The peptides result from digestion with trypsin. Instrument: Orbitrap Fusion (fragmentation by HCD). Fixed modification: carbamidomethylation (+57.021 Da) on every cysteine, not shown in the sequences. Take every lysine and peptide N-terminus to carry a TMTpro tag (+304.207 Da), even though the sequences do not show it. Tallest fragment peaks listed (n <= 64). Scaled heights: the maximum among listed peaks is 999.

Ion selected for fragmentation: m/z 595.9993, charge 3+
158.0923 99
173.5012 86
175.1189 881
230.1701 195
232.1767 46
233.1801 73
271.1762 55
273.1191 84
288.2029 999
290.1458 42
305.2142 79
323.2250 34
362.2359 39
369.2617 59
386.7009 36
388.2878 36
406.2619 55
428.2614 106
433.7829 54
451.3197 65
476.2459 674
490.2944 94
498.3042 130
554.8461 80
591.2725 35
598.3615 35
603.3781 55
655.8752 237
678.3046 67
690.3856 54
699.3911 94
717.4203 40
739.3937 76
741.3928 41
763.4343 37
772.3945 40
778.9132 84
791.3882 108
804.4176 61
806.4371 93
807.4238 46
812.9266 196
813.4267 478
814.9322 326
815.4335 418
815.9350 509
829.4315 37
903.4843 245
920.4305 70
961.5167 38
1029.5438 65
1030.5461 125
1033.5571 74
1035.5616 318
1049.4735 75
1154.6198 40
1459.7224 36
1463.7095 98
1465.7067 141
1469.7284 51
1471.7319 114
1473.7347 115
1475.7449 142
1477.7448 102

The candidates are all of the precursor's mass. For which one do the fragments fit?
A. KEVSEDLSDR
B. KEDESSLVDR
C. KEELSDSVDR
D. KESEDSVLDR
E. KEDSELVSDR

Chosen: C (KEELSDSVDR). Matched b and y ions: 7 for A, 8 for B, 16 for C, 7 for D and 9 for E.

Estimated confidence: almost certain, 99%
What each peak is:
175.12 → y1
476.25 → y4
655.88 → b6²⁺
498.30 → b3²⁺
791.39 → y7
158.09 → y1-NH3
699.39 → b7²⁺
806.44 → b9²⁺
273.12 → y2-NH3
554.85 → b4²⁺
305.21 → intact tag
1049.47 → y9
920.43 → y8
678.30 → y6
369.26 → b1²⁺
433.78 → b2²⁺
690.39 → b7-H2O²⁺
290.15 → y2
591.27 → y5
598.36 → b5²⁺